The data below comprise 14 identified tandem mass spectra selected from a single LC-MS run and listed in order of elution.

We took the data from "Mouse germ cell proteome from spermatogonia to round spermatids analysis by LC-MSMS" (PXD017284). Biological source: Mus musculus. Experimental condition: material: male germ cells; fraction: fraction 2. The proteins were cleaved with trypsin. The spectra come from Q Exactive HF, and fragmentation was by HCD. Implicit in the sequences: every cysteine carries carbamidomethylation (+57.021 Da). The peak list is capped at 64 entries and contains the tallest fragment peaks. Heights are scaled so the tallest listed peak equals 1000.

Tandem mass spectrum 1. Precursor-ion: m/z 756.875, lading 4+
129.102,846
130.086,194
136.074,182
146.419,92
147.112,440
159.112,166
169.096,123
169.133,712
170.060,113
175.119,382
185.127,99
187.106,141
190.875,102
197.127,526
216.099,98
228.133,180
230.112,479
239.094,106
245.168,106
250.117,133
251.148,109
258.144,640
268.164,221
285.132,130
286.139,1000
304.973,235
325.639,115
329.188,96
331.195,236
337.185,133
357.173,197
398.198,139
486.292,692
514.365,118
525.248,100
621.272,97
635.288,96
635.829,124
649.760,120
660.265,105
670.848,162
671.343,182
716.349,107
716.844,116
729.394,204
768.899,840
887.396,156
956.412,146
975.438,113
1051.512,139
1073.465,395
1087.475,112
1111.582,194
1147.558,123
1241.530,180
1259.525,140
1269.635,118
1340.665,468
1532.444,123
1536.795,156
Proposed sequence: DGLASYNHSQVSVQPVASAGSEHSKPLEK picked at isotope +2
Conf.: 0.90
Protein match: Aryl hydrocarbon receptor nuclear translocator (Arnt, P53762) | Precursor neutral mass: 3023.471 Da (M+2 peak) | Order not shown by the fragments: D1-L3, S5-Q10, V11-Q14, P15-V16, S18-A19, G20-K25, P26-E28
Fragment matches: 129.102 is y1-H2O+; 130.086 is y1-NH3+; 136.074 is immonium Y; 147.112 is y1+; 159.112 is int. VS-CO; 169.096 is int. VS-H2O; 169.133 is int. PV-CO; 185.127 is int. LA; 187.106 is int. VS; 197.127 is int. PV; 216.099 is int. SQ; 228.133 is int. QV; 230.112 is int. ASA; 258.144 is a3+; 268.164 is int. PVA; 286.139 is b3+; 357.173 is b4+; 486.292 is y4+; 621.272 is b12-H2O++; 670.848 is y13++; 768.899 is y15++; 1073.465 is b10+; 1111.582 is y10+; 1241.530 is b12-H2O+; 1269.635 is y12+; 1340.665 is y13+; 1536.795 is y15+

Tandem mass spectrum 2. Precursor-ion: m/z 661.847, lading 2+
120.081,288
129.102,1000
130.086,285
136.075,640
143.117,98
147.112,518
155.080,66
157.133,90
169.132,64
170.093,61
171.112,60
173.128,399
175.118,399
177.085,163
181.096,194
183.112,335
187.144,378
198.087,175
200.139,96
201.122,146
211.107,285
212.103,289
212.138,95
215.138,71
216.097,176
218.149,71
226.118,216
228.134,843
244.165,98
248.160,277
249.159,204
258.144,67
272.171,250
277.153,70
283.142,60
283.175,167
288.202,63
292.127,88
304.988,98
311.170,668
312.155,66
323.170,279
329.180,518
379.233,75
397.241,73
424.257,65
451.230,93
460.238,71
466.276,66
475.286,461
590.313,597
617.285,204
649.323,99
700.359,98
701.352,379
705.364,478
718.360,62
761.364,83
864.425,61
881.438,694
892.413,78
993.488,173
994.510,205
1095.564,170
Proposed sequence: LNTIYQN[Deamidated]NLTK
Conf.: 0.95
Protein match: Glutathione reductase, mitochondrial (Gsr, P47791) | Precursor neutral mass: 1321.679 Da | Order not shown by the fragments: L1-N2, Y5-Q6, N8-L9
Fragment matches: 129.102 is y1-H2O+; 130.086 is y1-NH3+; 136.075 is immonium Y; 147.112 is y1+; 187.144 is int. TI-CO; 198.087 is int. NT-H2O; 200.139 is a2+; 211.107 is b2-NH3+; 215.138 is int. TI; 216.097 is int. NT; 228.134 is b2+; 248.160 is y2+; 249.159 is int. IY-CO; 277.153 is int. IY; 292.127 is int. YQ; 311.170 is b3-H2O+; 312.155 is b3-NH3+; 329.180 is b3+; 424.257 is b4-H2O+; 475.286 is y4+; 590.313 is y5+; 700.359 is y6-H2O+; 881.438 is y7+; 994.510 is y8+; 1095.564 is y9+

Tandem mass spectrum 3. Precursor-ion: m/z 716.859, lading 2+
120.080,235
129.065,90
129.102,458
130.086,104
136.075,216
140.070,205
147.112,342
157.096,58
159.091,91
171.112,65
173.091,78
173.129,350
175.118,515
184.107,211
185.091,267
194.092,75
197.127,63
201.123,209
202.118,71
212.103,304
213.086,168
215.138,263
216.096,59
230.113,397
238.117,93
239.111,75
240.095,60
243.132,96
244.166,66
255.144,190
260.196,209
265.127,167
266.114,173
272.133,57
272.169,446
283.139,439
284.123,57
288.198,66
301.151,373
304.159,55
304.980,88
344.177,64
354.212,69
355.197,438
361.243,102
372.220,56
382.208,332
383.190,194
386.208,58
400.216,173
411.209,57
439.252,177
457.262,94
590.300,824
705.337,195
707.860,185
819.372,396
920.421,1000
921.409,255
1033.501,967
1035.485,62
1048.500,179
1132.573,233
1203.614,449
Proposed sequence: QTAVITNN[Deamidated]GFNPR
Conf.: 0.99
Protein match: 1-phosphatidylinositol 4,5-bisphosphate phosphodiesterase delta-1 (Plcd1, Q8R3B1) | Precursor neutral mass: 1431.703 Da | Order not shown by the fragments: Q1-T2, G9-F10
Fragment matches: 120.080 is immonium F; 171.112 is int. AV; 173.091 is int. TA; 175.118 is y1+; 197.127 is int. IT-H2O; 202.118 is a2+; 212.103 is b2-H2O+; 213.086 is b2-NH3+; 215.138 is int. IT; 216.096 is int. TN; 230.113 is b2+; 255.144 is y2-NH3+; 272.169 is y2+; 283.139 is b3-H2O+; 284.123 is b3-NH3+; 301.151 is b3+; 372.220 is a4+; 382.208 is b4-H2O+; 383.190 is b4-NH3+; 386.208 is y3+; 400.216 is b4+; 590.300 is y5+; 705.337 is y6+; 707.860 is precursor-H2O++; 819.372 is y7+; 920.421 is y8+; 1033.501 is y9+; 1132.573 is y10+; 1203.614 is y11+

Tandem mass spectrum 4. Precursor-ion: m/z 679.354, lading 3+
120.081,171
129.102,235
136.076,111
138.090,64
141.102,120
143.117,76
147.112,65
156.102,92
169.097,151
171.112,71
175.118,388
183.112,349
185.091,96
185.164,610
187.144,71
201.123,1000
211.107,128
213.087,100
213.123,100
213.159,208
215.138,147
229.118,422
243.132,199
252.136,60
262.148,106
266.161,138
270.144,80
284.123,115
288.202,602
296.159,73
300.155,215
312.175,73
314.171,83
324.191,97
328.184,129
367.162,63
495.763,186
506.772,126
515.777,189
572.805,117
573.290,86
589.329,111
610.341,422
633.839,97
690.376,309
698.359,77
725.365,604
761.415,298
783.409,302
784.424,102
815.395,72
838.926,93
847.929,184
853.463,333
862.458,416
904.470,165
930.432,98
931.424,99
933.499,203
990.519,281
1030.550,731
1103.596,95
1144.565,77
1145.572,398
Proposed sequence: EVLEGLEYLHKN[Deamidated]GQIHR
Conf.: 0.99
Precursor neutral mass: 2035.040 Da | Order not shown by the fragments: E1-V2, G5-L6, G13-I15
Fragment matches: 136.076 is immonium Y; 175.118 is y1+; 201.123 is a2+; 211.107 is b2-H2O+; 229.118 is b2+; 300.155 is int. LEG; 312.175 is y2+; 324.191 is b3-H2O+; 495.763 is y8++; 610.341 is y5+; 633.839 is y10++; 698.359 is y11++; 725.365 is y6+; 783.409 is y13++; 838.926 is y14-H2O++; 847.929 is y14++; 853.463 is y7+; 904.470 is y15++; 990.519 is y8+; 1103.596 is y9+

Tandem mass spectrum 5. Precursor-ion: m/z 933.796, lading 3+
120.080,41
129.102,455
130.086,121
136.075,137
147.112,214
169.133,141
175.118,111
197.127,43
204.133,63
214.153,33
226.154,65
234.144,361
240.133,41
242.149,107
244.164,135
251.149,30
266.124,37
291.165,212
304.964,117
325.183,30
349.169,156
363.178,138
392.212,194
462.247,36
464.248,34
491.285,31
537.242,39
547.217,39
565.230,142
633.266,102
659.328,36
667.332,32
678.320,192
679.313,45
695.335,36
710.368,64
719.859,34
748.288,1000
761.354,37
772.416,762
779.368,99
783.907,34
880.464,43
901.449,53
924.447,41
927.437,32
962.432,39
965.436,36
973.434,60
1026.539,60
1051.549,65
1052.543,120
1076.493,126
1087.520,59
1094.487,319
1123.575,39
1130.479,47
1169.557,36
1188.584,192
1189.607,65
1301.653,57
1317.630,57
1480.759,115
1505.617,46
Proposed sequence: TMREDDPKPVGALAGHQDGITFIDSK picked at isotope +1
Conf.: 0.90
Protein match: DDB1- and CUL4-associated factor 11 (Dcaf11, Q91VU6) | Precursor neutral mass: 2798.366 Da (M+1 peak) | Order not shown by the fragments: T1-D5, P7-K8, P9-V10, G11-A14, G15-H16, Q17-D18, G19-I20, T21-F22
Fragment matches: 120.080 is immonium F; 129.102 is y1-H2O+; 130.086 is y1-NH3+; 147.112 is y1+; 234.144 is y2+; 242.149 is int. GAL; 266.124 is int. AGH; 325.183 is int. PVGA; 349.169 is y3+; 462.247 is y4+; 633.266 is b5+; 659.328 is y12++; 710.368 is y6+; 748.288 is b6+; 761.354 is b15-NH3++; 880.464 is y8+; 973.434 is b8+; 1123.575 is y10+; 1169.557 is b10+; 1317.630 is y12+

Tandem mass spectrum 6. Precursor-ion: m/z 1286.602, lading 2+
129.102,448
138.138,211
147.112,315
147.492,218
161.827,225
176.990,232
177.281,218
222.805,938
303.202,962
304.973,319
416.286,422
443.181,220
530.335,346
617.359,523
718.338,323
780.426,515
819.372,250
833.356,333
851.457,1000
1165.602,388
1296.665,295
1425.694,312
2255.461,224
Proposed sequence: GGTTSGKEDANQEMNSLAYSNLGVK picked at isotope +1
Conf.: 0.99
Protein match: Cbp/p300-interacting transactivator 1 (Cited1, P97769) | Precursor neutral mass: 2571.189 Da (M+1 peak) | Order not shown by the fragments: G1-E8, A10-Q12, N15-L17, G23-V24
Fragment matches: 129.102 is y1-H2O+; 147.112 is y1+; 303.202 is y3+; 416.286 is y4+; 443.181 is b6-H2O+; 530.335 is y5+; 617.359 is y6+; 718.338 is b8+; 780.426 is y7+; 833.356 is b9+; 851.457 is y8+; 1165.602 is y11+; 1296.665 is y12+; 1425.694 is y13+

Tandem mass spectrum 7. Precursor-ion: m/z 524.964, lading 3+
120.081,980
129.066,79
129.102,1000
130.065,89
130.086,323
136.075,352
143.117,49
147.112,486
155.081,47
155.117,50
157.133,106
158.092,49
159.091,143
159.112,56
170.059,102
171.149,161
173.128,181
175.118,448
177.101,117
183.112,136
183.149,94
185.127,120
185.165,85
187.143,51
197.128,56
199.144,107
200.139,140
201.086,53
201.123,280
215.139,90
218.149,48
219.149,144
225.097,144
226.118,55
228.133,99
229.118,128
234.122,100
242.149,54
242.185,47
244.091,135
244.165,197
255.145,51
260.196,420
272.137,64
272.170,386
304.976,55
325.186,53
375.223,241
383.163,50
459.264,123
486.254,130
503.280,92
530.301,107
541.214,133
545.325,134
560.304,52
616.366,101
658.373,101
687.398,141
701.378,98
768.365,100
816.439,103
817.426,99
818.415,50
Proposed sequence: IKDLSTVEALQN[Deamidated]LK
Conf.: 0.99
Protein match: Acidic leucine-rich nuclear phosphoprotein 32 family member E (Anp32e, P97822) | Precursor neutral mass: 1571.870 Da | Order not shown by the fragments: I1-K2, D3-T6
Fragment matches: 129.102 is y1-H2O+; 130.086 is y1-NH3+; 147.112 is y1+; 242.185 is b2+; 260.196 is y2+; 375.223 is y3+; 486.254 is y4-NH3+; 503.280 is y4+; 616.366 is y5+; 658.373 is b6+; 687.398 is y6+; 816.439 is y7+

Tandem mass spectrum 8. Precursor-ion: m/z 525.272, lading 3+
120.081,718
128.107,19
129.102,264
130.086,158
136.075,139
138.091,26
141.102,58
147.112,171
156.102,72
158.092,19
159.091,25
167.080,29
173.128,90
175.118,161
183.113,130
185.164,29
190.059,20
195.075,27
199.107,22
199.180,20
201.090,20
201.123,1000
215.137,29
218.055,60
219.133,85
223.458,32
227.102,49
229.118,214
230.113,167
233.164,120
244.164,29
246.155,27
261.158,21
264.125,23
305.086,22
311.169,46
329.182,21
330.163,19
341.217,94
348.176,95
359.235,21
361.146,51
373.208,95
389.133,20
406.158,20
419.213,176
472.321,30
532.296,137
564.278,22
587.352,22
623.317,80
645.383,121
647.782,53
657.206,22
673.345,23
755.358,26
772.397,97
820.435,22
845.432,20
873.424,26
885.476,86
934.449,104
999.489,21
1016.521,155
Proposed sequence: DLVTQMINREPEK picked at isotope +1
Conf.: 0.99
Protein match: Phosphoinositide 3-kinase regulatory subunit 4 (Pik3r4, Q8VD65) | Precursor neutral mass: 1572.794 Da (M+1 peak) | Order not shown by the fragments: D1-L2, T4-Q5, N8-E10, P11-E12
Fragment matches: 129.102 is y1-H2O+; 130.086 is y1-NH3+; 147.112 is y1+; 201.123 is a2+; 229.118 is b2+; 311.169 is int. VTQ-H2O; 329.182 is int. VTQ; 373.208 is y3+; 564.278 is y9-NH3++; 623.317 is y10++; 755.358 is y6-NH3+; 772.397 is y6+; 885.476 is y7+; 999.489 is y8-NH3+; 1016.521 is y8+

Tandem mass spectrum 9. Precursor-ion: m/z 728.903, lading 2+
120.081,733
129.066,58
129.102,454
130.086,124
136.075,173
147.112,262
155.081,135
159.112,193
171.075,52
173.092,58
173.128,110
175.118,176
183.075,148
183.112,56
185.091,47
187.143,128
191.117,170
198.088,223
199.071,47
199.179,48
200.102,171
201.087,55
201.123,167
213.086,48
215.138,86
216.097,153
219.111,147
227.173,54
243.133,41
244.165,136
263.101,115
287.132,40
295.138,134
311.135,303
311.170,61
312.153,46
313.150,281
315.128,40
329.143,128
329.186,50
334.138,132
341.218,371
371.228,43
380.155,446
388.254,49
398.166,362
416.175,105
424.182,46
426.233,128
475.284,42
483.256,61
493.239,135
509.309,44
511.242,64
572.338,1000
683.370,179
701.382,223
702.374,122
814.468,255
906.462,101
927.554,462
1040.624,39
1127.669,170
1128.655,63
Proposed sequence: EAQSILLEPSQLK picked at isotope +1
Conf.: 0.99
Protein match: Lysosomal-trafficking regulator (Lyst, P97412) | Precursor neutral mass: 1455.791 Da (M+1 peak) | Order not shown by the fragments: E1-A2, Q11-L12
Fragment matches: 129.102 is y1-H2O+; 130.086 is y1-NH3+; 147.112 is y1+; 173.092 is a2+; 183.075 is b2-H2O+; 201.087 is b2+; 287.132 is int. AQS; 295.138 is int. PSQ-H2O; 311.135 is b3-H2O+; 313.150 is int. PSQ; 329.143 is b3+; 371.228 is y3-NH3+; 388.254 is y3+; 398.166 is b4-H2O+; 416.175 is b4+; 426.233 is int. PSQL; 475.284 is y4+; 511.242 is b5-H2O+; 572.338 is y5+; 683.370 is y6-H2O+; 701.382 is y6+; 814.468 is y7+; 927.554 is y8+; 1040.624 is y9+; 1127.669 is y10+

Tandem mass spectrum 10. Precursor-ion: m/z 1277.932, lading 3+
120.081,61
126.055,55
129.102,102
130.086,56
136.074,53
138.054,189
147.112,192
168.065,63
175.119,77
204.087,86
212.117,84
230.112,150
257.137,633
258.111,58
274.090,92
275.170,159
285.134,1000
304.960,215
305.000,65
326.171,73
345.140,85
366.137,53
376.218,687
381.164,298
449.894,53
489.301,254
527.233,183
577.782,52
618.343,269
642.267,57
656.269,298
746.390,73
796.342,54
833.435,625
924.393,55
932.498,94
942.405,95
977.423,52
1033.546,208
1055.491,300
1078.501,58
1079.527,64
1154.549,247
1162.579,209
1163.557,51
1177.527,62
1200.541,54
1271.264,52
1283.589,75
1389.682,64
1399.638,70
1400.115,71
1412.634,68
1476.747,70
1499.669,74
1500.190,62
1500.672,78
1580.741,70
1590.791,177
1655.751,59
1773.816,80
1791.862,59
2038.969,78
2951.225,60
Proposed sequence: HFNQEGTQLVEESVGHCSSLNSNLETVSQEITQK picked at isotope +2
Conf.: 0.99
Protein match: Kinesin-like protein KIF11 (Kif11, Q6P9P6) | Precursor neutral mass: 3830.774 Da (M+2 peak) | Order not shown by the fragments: H1-F2, N3-Q4, G6-Q8, V14-G15, H16-L20, S22-L24
Fragment matches: 120.081 is immonium F; 129.102 is y1-H2O+; 130.086 is y1-NH3+; 147.112 is y1+; 230.112 is int. TQ; 257.137 is a2+; 275.170 is y2+; 285.134 is b2+; 345.140 is int. SQE; 376.218 is y3+; 381.164 is b3-H2O+; 489.301 is y4+; 527.233 is b4+; 577.782 is b10++; 618.343 is y5+; 656.269 is b5+; 746.390 is y6+; 796.342 is b7-H2O+; 833.435 is y7+; 924.393 is b8-H2O+; 932.498 is y8+; 942.405 is b8+; 1033.546 is y9+; 1055.491 is b9+; 1154.549 is b10+; 1162.579 is y10+; 1177.527 is b21++; 1271.264 is precursor-H2O+++; 1283.589 is b11+; 1412.634 is b12+; 1476.747 is y13+; 1499.669 is b13+; 1500.190 is y27-NH3++; 1500.672 is b13+ iso1; 1580.741 is b14-H2O+; 1590.791 is y14+; 1655.751 is b15+

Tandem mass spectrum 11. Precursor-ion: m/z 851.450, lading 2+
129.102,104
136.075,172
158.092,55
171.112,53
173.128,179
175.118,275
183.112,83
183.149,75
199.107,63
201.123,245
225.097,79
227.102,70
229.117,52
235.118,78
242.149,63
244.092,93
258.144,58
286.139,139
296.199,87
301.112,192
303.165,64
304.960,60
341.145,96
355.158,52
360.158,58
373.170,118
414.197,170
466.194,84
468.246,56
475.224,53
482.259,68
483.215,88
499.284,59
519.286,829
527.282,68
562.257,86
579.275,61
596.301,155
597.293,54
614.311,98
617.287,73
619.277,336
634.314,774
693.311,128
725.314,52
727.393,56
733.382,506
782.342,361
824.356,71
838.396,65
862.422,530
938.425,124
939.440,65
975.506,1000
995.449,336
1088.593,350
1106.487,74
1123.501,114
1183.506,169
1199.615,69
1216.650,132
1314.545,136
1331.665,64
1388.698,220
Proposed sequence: LSLGDQILEVN[Deamidated]GSSLR
Conf.: 0.99
Protein match: Ras-associating and dilute domain-containing protein (Radil, Q69Z89) | Precursor neutral mass: 1700.885 Da | Order not shown by the fragments: L1-S2, G12-L15
Fragment matches: 158.092 is y1-NH3+; 171.112 is int. LG; 173.128 is a2+; 175.118 is y1+; 183.112 is b2-H2O+; 201.123 is b2+; 229.117 is int. EV; 242.149 is int. QI; 244.092 is int. DQ; 258.144 is int. SLG; 286.139 is int. LGD; 296.199 is b3-H2O+; 301.112 is int. GDQ; 373.170 is int. SLGD; 414.197 is int. LGDQ; 468.246 is b5-H2O+; 519.286 is y5+; 596.301 is b6-H2O+; 614.311 is b6+; 617.287 is y6-NH3+; 634.314 is y6+; 727.393 is b7+; 733.382 is y7+; 862.422 is y8+; 975.506 is y9+; 1088.593 is y10+; 1199.615 is y11-NH3+; 1216.650 is y11+; 1331.665 is y12+; 1388.698 is y13+

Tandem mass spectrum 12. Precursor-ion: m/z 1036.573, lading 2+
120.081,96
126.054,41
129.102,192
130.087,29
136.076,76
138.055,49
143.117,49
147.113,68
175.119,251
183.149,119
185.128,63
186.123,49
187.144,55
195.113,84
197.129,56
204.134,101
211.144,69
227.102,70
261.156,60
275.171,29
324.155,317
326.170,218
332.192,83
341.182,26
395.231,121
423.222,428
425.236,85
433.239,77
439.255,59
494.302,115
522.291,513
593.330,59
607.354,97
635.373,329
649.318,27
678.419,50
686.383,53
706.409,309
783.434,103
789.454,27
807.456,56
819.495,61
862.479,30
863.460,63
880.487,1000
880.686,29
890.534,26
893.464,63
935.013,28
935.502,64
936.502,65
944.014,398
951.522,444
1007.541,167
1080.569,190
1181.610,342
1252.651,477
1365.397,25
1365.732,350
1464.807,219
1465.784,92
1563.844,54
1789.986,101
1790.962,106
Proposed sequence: LAPPEVVIATEAPPPSLVDR picked at isotope +1
Conf.: 0.99
Protein match: Protein Abitram (Abitram, Q80ZQ9) | Precursor neutral mass: 2071.131 Da (M+1 peak) | Order not shown by the fragments: L1-A2, P4-V6, P15-D19
Fragment matches: 175.119 is y1+; 185.128 is b2+; 195.113 is int. PP; 227.102 is int. PE; 324.155 is int. PPE; 326.170 is int. PEV; 395.231 is int. PPSL; 423.222 is int. PPEV; 425.236 is int. PEVV; 522.291 is int. PPEVV; 635.373 is int. PPEVVI; 678.419 is a7+; 686.383 is y6+; 706.409 is b7+; 783.434 is y7+; 819.495 is b8+; 862.479 is y8-H2O+; 863.460 is y8-NH3+; 880.487 is y8+; 890.534 is b9+; 935.013 is y18-H2O++; 935.502 is y18-NH3++; 944.014 is y18++; 951.522 is y9+; 1080.569 is y10+; 1181.610 is y11+; 1252.651 is y12+; 1365.732 is y13+; 1464.807 is y14+; 1789.986 is y17+

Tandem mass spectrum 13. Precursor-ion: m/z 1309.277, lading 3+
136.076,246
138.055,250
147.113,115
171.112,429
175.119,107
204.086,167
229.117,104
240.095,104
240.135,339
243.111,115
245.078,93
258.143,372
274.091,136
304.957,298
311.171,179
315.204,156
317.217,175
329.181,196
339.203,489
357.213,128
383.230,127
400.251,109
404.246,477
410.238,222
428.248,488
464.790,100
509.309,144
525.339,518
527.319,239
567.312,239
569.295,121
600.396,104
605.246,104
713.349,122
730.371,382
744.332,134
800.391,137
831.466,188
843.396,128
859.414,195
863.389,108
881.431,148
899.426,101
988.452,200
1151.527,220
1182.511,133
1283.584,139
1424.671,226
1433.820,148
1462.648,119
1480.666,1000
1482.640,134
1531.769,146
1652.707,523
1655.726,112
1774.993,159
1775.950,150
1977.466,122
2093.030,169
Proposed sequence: VASVAVEDQPDVSAVLSAYNQQGDPTMYEEYYSGLK picked at isotope +2
Conf.: 0.85
Protein match: Transcription initiation factor TFIID subunit 5 (Taf5, Q8C092) | Precursor neutral mass: 3924.809 Da (M+2 peak) | Order not shown by the fragments: V1-A2, E7-Q22, G23-D24, P25-M27, G34-L35
Fragment matches: 136.076 is immonium Y; 147.113 is y1+; 171.112 is b2+; 229.117 is int. VE; 240.135 is b3-H2O+; 245.078 is int. ED; 258.143 is b3+; 317.217 is y3+; 329.181 is int. ASVA; 339.203 is b4-H2O+; 357.213 is b4+; 400.251 is a5+; 404.246 is y4+; 410.238 is b5-H2O+; 428.248 is b5+; 509.309 is b6-H2O+; 527.319 is b6+; 567.312 is y5+; 569.295 is int. PDVSAV; 713.349 is y6-NH3+; 730.371 is y6+; 859.414 is y7+; 881.431 is b9-H2O+; 988.452 is y8+; 1151.527 is y9+; 1462.648 is y12-H2O+; 1480.666 is y12+; 1652.707 is y14+

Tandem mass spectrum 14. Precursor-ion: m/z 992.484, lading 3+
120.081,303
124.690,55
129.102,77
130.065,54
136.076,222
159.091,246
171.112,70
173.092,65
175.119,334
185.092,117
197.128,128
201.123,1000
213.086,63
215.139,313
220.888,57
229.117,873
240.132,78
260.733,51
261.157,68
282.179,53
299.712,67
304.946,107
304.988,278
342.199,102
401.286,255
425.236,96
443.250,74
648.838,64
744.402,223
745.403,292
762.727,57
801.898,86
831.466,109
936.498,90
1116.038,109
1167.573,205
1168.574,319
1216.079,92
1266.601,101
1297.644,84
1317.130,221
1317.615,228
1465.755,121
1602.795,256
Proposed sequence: DIITTAEDEDLGVHFEESSKLEDLLR picked at isotope +1
Conf.: 0.90
Protein match: X-ray repair cross-complementing protein 6 (Xrcc6, P23475) | Precursor neutral mass: 2974.430 Da (M+1 peak) | Order not shown by the fragments: D1-I2, A6-E7, D8-D10, L11-V13, F15-D23
Fragment matches: 120.081 is immonium F; 171.112 is int. LG; 173.092 is int. TA; 175.119 is y1+; 197.128 is int. IT-H2O; 201.123 is a2+; 215.139 is int. IT; 229.117 is b2+; 342.199 is b3+; 401.286 is y3+; 425.236 is b4-H2O+; 443.250 is b4+; 801.898 is y13++; 936.498 is y16++; 1116.038 is y19++; 1216.079 is y21++; 1266.601 is y22++; 1317.130 is y23++; 1465.755 is y12+; 1602.795 is y13+